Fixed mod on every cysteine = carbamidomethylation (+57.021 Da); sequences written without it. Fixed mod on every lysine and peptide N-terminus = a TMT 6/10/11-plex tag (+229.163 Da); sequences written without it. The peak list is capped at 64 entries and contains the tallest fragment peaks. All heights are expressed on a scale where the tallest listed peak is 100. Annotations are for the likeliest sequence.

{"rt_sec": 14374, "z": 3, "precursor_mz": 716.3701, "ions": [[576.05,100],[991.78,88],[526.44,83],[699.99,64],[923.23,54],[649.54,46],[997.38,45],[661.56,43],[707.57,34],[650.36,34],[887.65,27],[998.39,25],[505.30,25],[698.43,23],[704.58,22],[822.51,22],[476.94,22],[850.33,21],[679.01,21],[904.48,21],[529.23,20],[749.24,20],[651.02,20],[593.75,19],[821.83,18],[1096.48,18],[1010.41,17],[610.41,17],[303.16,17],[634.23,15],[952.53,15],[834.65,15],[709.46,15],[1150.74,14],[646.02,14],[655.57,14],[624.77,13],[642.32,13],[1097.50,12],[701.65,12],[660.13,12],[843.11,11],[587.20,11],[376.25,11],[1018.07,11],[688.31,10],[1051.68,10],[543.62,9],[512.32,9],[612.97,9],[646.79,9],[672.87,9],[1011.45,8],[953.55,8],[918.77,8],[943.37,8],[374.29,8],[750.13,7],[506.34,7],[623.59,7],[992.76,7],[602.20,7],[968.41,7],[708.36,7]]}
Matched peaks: y2 at 303.16, y3 at 374.29, y4 at 505.30, y5 at 634.23, y6 at 749.24, y7 at 850.33, y8 at 997.38, y9 at 1096.48, b4 at 610.41, b5 at 709.46, b7 at 952.53, b8 at 1051.68, b8(2+) at 526.44, b9 at 1150.74, b9(2+) at 576.05, b10(2+) at 649.54, b11(2+) at 699.99, b13(2+) at 821.83, b14(2+) at 887.65, b15(2+) at 923.23, b16(2+) at 991.78, y4+i at 506.34, y6+i at 750.13, b7+i at 953.55, y8+i at 998.39, y9+i at 1097.50
First choice: GPLLVQDVVFTDEMAHF
Assignment confidence: 0.99
Not ruled out: -
Modified residues: only the fixed ones
Elemental formula: C96[13C]4H152N21[15N]O28S
Calculated monoisotopic mass: 2146.0972 Da
Mass error: -4.0 ppm
Share of listed intensity explained: 58%
Bonds covered: 12 of 16
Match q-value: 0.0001

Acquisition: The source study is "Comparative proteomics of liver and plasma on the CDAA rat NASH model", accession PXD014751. The sample was prepared from Rattus norvegicus. Conditions of this sample: strain: Han Wistar (RjHan:WI); time: 12 weeks on diet; diet: CDAA and CSAA animals mixed in one TMT plex. The sample was digested using trypsin. MS instrument: Orbitrap Fusion Lumos | fragmentation: CID. Fragment m/z values are accurate only to about 0.5.